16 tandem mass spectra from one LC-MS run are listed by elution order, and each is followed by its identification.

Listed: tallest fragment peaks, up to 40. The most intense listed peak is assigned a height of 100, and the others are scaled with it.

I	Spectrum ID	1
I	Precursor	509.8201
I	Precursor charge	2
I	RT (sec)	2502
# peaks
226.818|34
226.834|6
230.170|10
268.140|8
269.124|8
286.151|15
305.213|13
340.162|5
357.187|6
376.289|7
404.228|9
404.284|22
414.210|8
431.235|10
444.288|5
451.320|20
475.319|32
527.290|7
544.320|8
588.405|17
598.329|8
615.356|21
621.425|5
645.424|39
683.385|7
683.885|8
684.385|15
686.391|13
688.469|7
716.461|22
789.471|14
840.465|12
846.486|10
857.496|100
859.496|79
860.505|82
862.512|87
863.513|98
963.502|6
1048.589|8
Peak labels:
y4: 431.235
y5: 544.320
y6: 615.356
b1: 404.284
b2: 475.319
b3: 588.405
b4: 645.424
b5: 716.461
y2-NH3: 286.151
y3-NH3: 357.187
y4-NH3: 414.210
y5-NH3: 527.290
y6-NH3: 598.329
a1: 376.289
a5: 688.469
whole tag: 305.213
Likeliest peptide: [TMTpro]-VALGAQR, probability 99%
Elemental formula: C38[13C]7H80N12[15N]2O12; Bonds covered: 5 of 6; Protein's organism: Bdellovibrio bacteriovorus; Neutral mass: 1017.626 Da

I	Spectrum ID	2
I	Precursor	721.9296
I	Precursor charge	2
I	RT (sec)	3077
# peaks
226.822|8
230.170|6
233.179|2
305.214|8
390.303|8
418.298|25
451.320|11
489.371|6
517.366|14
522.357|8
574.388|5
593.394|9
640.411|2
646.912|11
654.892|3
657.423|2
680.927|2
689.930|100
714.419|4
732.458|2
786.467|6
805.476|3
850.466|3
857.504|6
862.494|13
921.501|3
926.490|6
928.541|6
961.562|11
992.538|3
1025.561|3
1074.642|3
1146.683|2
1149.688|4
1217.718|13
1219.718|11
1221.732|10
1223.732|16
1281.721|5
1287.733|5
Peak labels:
y1: 451.320
y2: 522.357
y3: 593.394
y6: 926.490
y7: 1025.561
b1: 418.298
b2: 517.366
b3: 574.388
b5: 850.466
b6: 921.501
b7: 992.538
y5-CH4SO: 805.476
y6-CH4SO: 862.494
y7-CH4SO: 961.562
b4-CH4SO: 657.423
b5-CH4SO: 786.467
b6-CH4SO: 857.504
b7-CH4SO: 928.541
a1: 390.303
a2: 489.371
parent-CH4SO 2+: 689.930
whole tag: 305.214
Likeliest peptide: [TMTpro]-LVGM[Oxidation]EAAK[TMTpro], probability 99%
Elemental formula: C51[13C]14H113N11[15N]4O18S; Bonds covered: 6 of 7; Protein's organism: Bdellovibrio bacteriovorus; Neutral mass: 1441.845 Da

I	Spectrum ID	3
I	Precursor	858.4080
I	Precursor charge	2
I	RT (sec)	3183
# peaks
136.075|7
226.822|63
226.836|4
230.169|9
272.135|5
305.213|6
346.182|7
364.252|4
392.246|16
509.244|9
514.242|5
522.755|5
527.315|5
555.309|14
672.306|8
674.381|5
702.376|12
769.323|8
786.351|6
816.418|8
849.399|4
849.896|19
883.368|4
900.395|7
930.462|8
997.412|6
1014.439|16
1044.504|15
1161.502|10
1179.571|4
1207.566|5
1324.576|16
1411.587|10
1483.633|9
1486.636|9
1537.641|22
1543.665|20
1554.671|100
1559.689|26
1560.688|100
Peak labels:
y3: 346.182
y4: 509.244
y5: 672.306
y6: 786.351
y7: 900.395
y8: 1014.439
y9: 1161.502
y10: 1324.576
b1: 392.246
b2: 555.309
b3: 702.376
b4: 816.418
b5: 930.462
b6: 1044.504
b7: 1207.566
y2-NH3: 272.135
y6-NH3: 769.323
y7-NH3: 883.368
y8-NH3: 997.412
a1: 364.252
a2: 527.315
a3: 674.381
a7: 1179.571
parent-H2O 2+: 849.399
parent-NH3 2+: 849.896
immonium Y: 136.075
whole tag: 305.213
Likeliest peptide: [TMTpro]-SYFNNNYYGNR, probability 99%
Elemental formula: C71[13C]7H107N19[15N]2O23; Bonds covered: 8 of 10; Protein's organism: Bdellovibrio bacteriovorus; Neutral mass: 1714.801 Da

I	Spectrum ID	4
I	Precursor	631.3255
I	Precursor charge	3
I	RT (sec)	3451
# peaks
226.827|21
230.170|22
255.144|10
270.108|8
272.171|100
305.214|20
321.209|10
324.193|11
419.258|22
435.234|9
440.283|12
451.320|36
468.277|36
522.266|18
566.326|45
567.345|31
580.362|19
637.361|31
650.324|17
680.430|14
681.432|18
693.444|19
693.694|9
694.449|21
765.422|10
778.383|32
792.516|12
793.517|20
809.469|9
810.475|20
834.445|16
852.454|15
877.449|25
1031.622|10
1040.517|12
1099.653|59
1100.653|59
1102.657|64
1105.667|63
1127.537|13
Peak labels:
y3: 435.234
y4: 522.266
y5: 650.324
y6: 778.383
y7: 877.449
y8: 1040.517
y9: 1127.537
b1: 419.258
b2: 566.326
b3: 637.361
b4: 765.422
b5: 852.454
b5-H2O: 834.445
whole tag: 305.214
Likeliest peptide: [TMTpro]-NFAQSYVQQSPYR, probability 90%; [TMTpro]-NFAQSYVQQSYPR, probability 5%
Elemental formula: C79[13C]7H127N21[15N]2O25; Bonds covered: 10 of 12; Protein's organism: Bdellovibrio bacteriovorus; Neutral mass: 1890.955 Da

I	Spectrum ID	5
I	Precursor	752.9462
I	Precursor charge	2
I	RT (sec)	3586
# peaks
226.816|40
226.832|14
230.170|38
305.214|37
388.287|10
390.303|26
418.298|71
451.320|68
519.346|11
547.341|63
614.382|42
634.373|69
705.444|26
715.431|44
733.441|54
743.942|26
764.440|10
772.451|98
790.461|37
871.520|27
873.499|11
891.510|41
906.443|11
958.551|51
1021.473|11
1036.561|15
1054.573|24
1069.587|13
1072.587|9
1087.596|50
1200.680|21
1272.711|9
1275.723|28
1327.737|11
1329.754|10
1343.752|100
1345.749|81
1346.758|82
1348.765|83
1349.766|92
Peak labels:
y1: 451.320
y2: 614.382
y3: 715.431
y4: 772.451
y5: 871.520
y6: 958.551
y7: 1087.596
b1: 418.298
b2: 547.341
b3: 634.373
b4: 733.441
b5: 790.461
b6: 891.510
b7: 1054.573
y7-H2O: 1069.587
b6-H2O: 873.499
b7-H2O: 1036.561
a1: 390.303
a2: 519.346
a4: 705.444
parent-H2O 2+: 743.942
whole tag: 305.214
Likeliest peptide: [TMTpro]-LESVGTYK[TMTpro], probability 99%
Elemental formula: C56[13C]14H115N11[15N]4O20; Bonds covered: 7 of 7; Protein's organism: Bdellovibrio bacteriovorus; Neutral mass: 1503.878 Da

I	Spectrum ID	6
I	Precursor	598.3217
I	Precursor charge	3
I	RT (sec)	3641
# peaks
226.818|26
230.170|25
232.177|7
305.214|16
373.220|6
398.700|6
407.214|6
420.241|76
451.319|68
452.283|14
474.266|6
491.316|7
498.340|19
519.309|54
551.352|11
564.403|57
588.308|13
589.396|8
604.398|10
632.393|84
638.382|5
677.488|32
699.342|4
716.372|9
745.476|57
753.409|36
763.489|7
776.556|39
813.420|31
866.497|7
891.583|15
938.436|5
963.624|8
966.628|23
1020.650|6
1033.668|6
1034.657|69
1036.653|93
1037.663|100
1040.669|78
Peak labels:
y3: 373.220
y4: 474.266
y5: 588.308
y6: 716.372
y7: 813.420
y7 2+: 407.214
b1: 452.283
b2: 551.352
b3: 638.382
b4: 753.409
b5: 866.497
y6-NH3: 699.342
y7-NH3 2+: 398.700
whole tag: 305.214
Likeliest peptide: [TMTpro]-FVSDLNPQNTPTR, probability 90%
Elemental formula: C72[13C]7H126N20[15N]2O25; Bonds covered: 10 of 12; Protein's organism: Bdellovibrio bacteriovorus; Neutral mass: 1791.943 Da

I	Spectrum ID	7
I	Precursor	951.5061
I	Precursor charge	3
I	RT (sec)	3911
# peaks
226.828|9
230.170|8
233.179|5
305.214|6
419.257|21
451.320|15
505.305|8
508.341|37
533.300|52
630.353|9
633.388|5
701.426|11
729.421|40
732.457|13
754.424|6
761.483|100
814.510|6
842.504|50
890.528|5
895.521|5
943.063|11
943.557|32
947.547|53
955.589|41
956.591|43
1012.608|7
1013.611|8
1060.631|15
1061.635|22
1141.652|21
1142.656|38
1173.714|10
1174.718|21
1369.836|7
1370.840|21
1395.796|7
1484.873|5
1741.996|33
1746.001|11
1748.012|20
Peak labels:
y1: 451.320
y4: 754.424
b1: 419.257
b3: 633.388
b4: 732.457
b5: 895.521
whole tag: 305.214
Likeliest peptide: [TMTpro]-NTLVYAQLM[Oxidation]QTQNSSVDSTK[TMTpro], probability 90%
Elemental formula: C109[13C]14H204N28[15N]4O42S; Bonds covered: 6 of 19; Protein's organism: Bdellovibrio bacteriovorus; Neutral mass: 2851.496 Da
Probably mixed in: [TMTpro]-NNPVLIGEPGVGK[TMTpro] [z=2] - y2 508.341, b2 533.300, b3 630.353, b4 729.421, y5 761.483, b5 842.504, y6 890.528, y7 947.547, b6 955.589, b7 1012.608, y8 1060.631, b8 1141.652, y9 1173.714, y11 1369.836

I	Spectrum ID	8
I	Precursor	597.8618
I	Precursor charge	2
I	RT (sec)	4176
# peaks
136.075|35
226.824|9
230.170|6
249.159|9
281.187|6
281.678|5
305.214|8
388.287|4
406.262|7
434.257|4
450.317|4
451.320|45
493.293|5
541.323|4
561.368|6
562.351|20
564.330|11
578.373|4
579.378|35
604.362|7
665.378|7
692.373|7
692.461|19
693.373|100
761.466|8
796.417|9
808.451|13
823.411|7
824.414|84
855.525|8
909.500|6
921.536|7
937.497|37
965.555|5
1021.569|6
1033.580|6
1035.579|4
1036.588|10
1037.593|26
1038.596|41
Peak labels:
y7: 761.466
b1: 434.257
b3: 604.362
b5: 808.451
b6: 921.536
a1: 406.262
whole tag: 305.214
Likeliest peptide: [TMTpro]-EVAFGLVR, probability 90%
Elemental formula: C49[13C]7H92N12[15N]2O14; Bonds covered: 4 of 7; Protein's organism: Bdellovibrio bacteriovorus; Neutral mass: 1193.709 Da
Probably mixed in: [TMTpro]-TSAEMLYLQK[TMTpro] [z=3] - y1 451.320, b2 493.293, b3 564.330, y2 579.378, y3 692.461, b4 693.373, b5 824.414, y4 855.525, b6 937.497

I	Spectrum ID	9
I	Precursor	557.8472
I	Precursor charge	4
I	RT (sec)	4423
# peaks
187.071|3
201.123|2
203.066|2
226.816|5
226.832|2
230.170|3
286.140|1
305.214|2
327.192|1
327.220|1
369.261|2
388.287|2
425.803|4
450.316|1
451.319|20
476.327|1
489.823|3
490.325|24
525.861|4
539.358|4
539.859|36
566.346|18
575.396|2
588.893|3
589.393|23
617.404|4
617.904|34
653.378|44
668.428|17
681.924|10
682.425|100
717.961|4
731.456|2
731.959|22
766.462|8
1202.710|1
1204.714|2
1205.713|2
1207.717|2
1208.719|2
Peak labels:
y1: 451.319
y2: 566.346
y3: 653.378
y3 2+: 327.192
y4: 766.462
b1 2+: 369.261
b2 2+: 425.803
b3 2+: 490.325
b4 2+: 539.859
b5 2+: 589.393
b6 2+: 617.904
b7 2+: 682.425
b8 2+: 731.959
int GE: 187.071
int IS: 201.123
int SD: 203.066
int VGE: 286.140
whole tag: 305.214
Likeliest peptide: [TMTpro]-K[TMTpro]IEVVGEVISDK[TMTpro], probability 99%
Elemental formula: C82[13C]21H177N17[15N]6O29; Bonds covered: 11 of 11; Protein's organism: Bdellovibrio bacteriovorus; Neutral mass: 2227.360 Da

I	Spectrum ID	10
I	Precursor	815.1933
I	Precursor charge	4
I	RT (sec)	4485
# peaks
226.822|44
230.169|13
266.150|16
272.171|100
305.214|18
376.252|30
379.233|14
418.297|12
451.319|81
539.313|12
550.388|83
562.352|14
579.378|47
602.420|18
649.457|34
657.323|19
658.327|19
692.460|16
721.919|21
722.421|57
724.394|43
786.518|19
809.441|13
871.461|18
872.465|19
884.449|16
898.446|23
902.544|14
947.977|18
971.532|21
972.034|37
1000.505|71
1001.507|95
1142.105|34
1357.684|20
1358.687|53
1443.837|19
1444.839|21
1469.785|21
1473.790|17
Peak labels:
y1: 451.319
y2: 579.378
y3: 692.460
b1: 418.297
b3: 602.420
b12 2+: 971.532
y2-NH3: 562.352
whole tag: 305.214
b12 2+ isotope: 972.034
Likeliest peptide: [TMTpro]-LALYEMGK[TMTpro]DPTNPDGPEEIQK[TMTpro], probability 90%
Elemental formula: C126[13C]21H236N28[15N]6O45S; Bonds covered: 6 of 20; Protein's organism: Bdellovibrio bacteriovorus; Neutral mass: 3256.744 Da
Probably mixed in: [TMTpro]-AYGQFEPPALYDHVVK[TMTpro] [z=3] - b2 539.313, y2 550.388, y3 649.457, b4 724.394, y4 786.518, b5 871.461, b6 1000.505

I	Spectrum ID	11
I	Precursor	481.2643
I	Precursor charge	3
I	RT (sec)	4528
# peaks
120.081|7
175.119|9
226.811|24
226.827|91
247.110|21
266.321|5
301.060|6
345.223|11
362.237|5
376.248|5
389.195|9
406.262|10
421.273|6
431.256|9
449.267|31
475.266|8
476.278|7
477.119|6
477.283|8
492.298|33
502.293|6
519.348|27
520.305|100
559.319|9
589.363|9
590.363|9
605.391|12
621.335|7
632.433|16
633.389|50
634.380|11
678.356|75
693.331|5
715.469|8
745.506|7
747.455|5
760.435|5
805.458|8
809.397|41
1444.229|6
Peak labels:
y1: 175.119
y3: 345.223
y5: 621.335
y6: 678.356
y7: 809.397
b1: 362.237
b2: 449.267
b3: 520.305
b4: 633.389
b2-H2O: 431.256
b3-H2O: 502.293
a2: 421.273
a4: 605.391
parent-H2O 3+: 475.266
immonium F: 120.081
Likeliest peptide: [TMTpro]-GSAIMGEFGLR, probability 99%
Elemental formula: C57[13C]7H105N15[15N]2O18S; Bonds covered: 8 of 10; Protein's organism: Bdellovibrio bacteriovorus; Neutral mass: 1440.771 Da

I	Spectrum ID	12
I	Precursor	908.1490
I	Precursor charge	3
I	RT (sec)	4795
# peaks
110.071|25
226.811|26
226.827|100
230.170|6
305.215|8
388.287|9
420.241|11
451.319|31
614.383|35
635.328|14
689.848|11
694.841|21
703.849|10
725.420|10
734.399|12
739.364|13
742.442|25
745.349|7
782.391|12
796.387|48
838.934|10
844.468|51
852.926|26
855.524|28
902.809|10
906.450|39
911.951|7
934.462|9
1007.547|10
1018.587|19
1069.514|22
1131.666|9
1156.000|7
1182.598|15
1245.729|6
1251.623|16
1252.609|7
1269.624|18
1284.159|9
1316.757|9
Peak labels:
y1: 451.319
y2: 614.383
y3: 742.442
y4: 855.524
y5: 1018.587
y6: 1131.666
y7: 1245.729
y8: 1316.757
b1: 420.241
b3: 635.328
b4: 734.399
b6: 906.450
b7: 1069.514
b8: 1182.598
b9: 1269.624
b10 2+: 703.849
b11 2+: 739.364
b12 2+: 796.387
b13 2+: 852.926
b14 2+: 934.462
y3-NH3: 725.420
b9-H2O: 1251.623
b9-NH3: 1252.609
b10-H2O 2+: 694.841
immonium H: 110.071
whole tag: 305.215
Likeliest peptide: [TMTpro]-DSQVGDYLSHANLYLQYK[TMTpro], probability 99%
Elemental formula: C111[13C]14H190N26[15N]4O37; Bonds covered: 15 of 17; Protein's organism: Bdellovibrio bacteriovorus; Neutral mass: 2721.425 Da

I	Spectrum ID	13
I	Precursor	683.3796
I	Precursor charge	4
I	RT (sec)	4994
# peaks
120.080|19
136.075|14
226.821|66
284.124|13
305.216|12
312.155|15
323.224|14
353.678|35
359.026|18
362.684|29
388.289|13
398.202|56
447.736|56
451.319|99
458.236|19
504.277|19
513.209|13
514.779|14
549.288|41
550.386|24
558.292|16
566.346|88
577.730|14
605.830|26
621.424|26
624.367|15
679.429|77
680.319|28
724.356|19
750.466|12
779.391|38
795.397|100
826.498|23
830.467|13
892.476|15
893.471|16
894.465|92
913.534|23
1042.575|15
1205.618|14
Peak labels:
y1: 451.319
y2: 550.386
y3: 621.424
y4: 750.466
b5 2+: 458.236
b6 2+: 514.779
b7 2+: 558.292
b7-H2O 2+: 549.288
b8-H2O 2+: 605.830
int PEG: 284.124
whole tag: 305.216
Likeliest peptide: [TMTpro]-MHLDNISLPSTPEGALEAVK[TMTpro], probability 90%
Elemental formula: C108[13C]14H202N26[15N]4O37S; Bonds covered: 7 of 19; Protein's organism: Bdellovibrio bacteriovorus; Neutral mass: 2729.489 Da
Probably mixed in: [TMTpro]-GM[Oxidation]ASGAVIESFLDK[TMTpro] [z=3] - y2 566.346, y3 679.429, b5 724.356, b6 795.397, y4 826.498, b7 894.465, y5 913.534, y6 1042.575

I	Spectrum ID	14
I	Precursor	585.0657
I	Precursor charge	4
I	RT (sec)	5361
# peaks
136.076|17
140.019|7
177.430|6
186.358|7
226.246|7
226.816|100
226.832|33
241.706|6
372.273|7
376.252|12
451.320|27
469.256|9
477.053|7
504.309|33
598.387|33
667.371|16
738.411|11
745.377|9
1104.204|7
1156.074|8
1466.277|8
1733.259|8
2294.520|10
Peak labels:
y1: 451.320
y2: 598.387
b1: 376.252
b2: 504.309
b3: 667.371
b4: 738.411
immonium Y: 136.076
Likeliest peptide: [TMTpro]-AQYAQAADEAMATLFK[TMTpro], probability 90%
Elemental formula: C92[13C]14H167N21[15N]4O31S; Bonds covered: 6 of 15; Protein's organism: Bdellovibrio bacteriovorus; Neutral mass: 2336.234 Da

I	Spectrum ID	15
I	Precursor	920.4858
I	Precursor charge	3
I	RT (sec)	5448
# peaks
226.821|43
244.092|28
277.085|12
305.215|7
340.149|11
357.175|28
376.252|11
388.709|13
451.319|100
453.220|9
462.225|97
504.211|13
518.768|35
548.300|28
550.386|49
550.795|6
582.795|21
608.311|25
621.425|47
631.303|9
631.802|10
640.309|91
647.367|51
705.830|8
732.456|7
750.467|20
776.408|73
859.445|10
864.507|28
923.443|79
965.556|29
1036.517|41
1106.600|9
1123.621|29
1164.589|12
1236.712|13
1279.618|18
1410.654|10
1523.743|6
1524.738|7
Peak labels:
y1: 451.319
y2: 550.386
y3: 621.425
y4: 750.467
y5: 864.507
y6: 965.556
y8: 1123.621
y9: 1236.712
b1: 376.252
b3: 548.300
b4: 647.367
b5: 776.408
b6: 923.443
b8: 1164.589
b9: 1279.618
b10: 1410.654
b11: 1523.743
y4-H2O: 732.456
b6-CH4SO: 859.445
int QD: 244.092
int EM[Oxidation]: 277.085
int LQD: 357.175
int M[Oxidation]LQD: 504.211
whole tag: 305.215
b11 isotope: 1524.738
Likeliest peptide: [TMTpro]-AGDVEM[Oxidation]LQDMILSATNEAVK[TMTpro], probability 99%
Elemental formula: C105[13C]14H201N25[15N]4O40S2; Bonds covered: 16 of 19; Protein's organism: Bdellovibrio bacteriovorus; Neutral mass: 2758.436 Da

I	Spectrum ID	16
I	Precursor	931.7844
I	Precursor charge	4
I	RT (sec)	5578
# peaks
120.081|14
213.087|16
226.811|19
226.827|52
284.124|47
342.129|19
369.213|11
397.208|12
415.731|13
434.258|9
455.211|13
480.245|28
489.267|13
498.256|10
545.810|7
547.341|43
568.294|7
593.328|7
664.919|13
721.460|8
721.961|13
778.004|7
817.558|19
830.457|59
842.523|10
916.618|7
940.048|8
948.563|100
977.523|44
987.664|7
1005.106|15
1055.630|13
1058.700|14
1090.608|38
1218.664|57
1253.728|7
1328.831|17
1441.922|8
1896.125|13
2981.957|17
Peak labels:
y4: 817.558
y5: 916.618
y6: 987.664
y7: 1058.700
y10: 1328.831
y10 2+: 664.919
y11: 1441.922
y11 2+: 721.460
y12 2+: 778.004
y13 2+: 842.523
y15: 1896.125
y15 2+: 948.563
y16 2+: 1005.106
y17 2+: 1055.630
y21 2+: 1253.728
b1: 434.258
b2: 547.341
b5: 830.457
b6: 977.523
b7: 1090.608
b8: 1218.664
y15-NH3 2+: 940.048
int PD: 213.087
int PAD: 284.124
int PDE: 342.129
int LPAD: 397.208
int IPDE: 455.211
int PDAIT: 498.256
int PDEII: 568.294
immonium F: 120.081
y11 2+ isotope: 721.961
Likeliest peptide: [TMTpro]-ELPADFIQPDAITIPDEIIGNVAAVPIRK[TMTpro], probability 99%
Elemental formula: C158[13C]14H281N37[15N]4O49; Bonds covered: 17 of 28; Protein's organism: Bdellovibrio bacteriovorus; Neutral mass: 3723.108 Da

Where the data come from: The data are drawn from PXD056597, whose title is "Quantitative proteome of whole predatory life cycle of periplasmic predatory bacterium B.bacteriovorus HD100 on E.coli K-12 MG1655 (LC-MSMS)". The sample originates from Bdellovibrio bacteriovorus HD100. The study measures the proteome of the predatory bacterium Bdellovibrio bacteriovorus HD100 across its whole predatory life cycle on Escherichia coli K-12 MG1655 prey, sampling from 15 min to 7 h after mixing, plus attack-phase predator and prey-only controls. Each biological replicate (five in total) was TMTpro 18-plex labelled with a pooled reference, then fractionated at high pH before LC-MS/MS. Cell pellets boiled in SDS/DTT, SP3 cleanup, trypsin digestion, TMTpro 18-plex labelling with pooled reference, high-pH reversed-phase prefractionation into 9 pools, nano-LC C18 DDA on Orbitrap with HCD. Sample conditions: strain: HD100 and K-12 MG1655; material: cell pellet; genotype: wild type; medium: Ca/HEPES buffer. The proteins had been digested by trypsin. Data acquired on Orbitrap Fusion Lumos.